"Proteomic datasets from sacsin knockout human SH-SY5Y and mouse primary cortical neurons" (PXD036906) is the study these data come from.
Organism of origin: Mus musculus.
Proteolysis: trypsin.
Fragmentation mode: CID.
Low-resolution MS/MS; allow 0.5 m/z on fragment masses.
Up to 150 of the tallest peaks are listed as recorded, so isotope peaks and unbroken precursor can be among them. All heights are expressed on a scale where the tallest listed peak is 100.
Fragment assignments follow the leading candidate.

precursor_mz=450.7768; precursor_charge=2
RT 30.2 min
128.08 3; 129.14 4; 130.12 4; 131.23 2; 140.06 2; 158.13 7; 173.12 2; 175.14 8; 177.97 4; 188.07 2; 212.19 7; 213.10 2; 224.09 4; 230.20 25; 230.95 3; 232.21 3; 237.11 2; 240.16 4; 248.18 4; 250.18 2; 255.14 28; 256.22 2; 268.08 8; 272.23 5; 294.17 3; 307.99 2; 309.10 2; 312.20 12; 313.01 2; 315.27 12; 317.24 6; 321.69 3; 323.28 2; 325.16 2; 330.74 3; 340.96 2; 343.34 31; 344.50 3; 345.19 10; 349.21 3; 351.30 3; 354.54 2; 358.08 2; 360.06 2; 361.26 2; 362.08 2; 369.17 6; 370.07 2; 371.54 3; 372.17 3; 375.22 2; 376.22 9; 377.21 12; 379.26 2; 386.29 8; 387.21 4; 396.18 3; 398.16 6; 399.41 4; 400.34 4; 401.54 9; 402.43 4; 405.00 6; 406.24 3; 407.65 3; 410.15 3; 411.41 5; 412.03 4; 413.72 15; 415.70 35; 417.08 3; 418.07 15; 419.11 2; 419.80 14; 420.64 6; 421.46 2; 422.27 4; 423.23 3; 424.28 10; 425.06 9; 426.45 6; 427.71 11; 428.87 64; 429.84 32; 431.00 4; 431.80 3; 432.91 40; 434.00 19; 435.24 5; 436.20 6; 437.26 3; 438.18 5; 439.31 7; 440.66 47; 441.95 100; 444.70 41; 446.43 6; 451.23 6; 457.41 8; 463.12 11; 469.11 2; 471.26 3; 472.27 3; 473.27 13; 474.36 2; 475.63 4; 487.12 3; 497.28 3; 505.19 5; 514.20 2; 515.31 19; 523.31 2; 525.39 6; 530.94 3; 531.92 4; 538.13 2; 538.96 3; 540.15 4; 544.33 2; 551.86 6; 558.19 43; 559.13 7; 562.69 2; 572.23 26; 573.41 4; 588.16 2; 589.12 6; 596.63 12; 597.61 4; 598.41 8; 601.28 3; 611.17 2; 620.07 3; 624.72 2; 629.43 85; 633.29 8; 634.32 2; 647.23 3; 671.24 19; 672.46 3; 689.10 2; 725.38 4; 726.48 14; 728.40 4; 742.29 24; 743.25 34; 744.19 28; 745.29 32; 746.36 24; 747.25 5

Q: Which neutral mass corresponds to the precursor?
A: 899.539 Da, from (m/z − 1.00728) × 2.

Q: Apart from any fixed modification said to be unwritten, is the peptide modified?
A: Modified: yes (a TMT 6/10/11-plex tag on the N-terminus).

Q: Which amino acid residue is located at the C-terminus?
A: R = arginine.

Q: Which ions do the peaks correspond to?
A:
- y1+ +R, 175.14
- y2+ +P, 272.23
- y4+ +GG, 386.29
- y5+ +A, 457.41
- y6+ +T, 558.19
- b1+ +[TMT6plex]-L, 343.34
- b3+ +TA, 515.31
- b4+ +G, 572.23
- b5+ +G, 629.43
- b6+ +P, 726.48
- y2-NH3+, 255.14
- y3-NH3+, 312.20
- a1+, 315.27
- p-H2O++, 441.95
- y6+ M+1, 559.13
- b4+ M+1, 573.41

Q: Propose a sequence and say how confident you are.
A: [TMT6plex]-LTAGGPR
Assignment confidence: almost certain
Next best: none close

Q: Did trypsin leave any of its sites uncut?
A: No missed cleavages.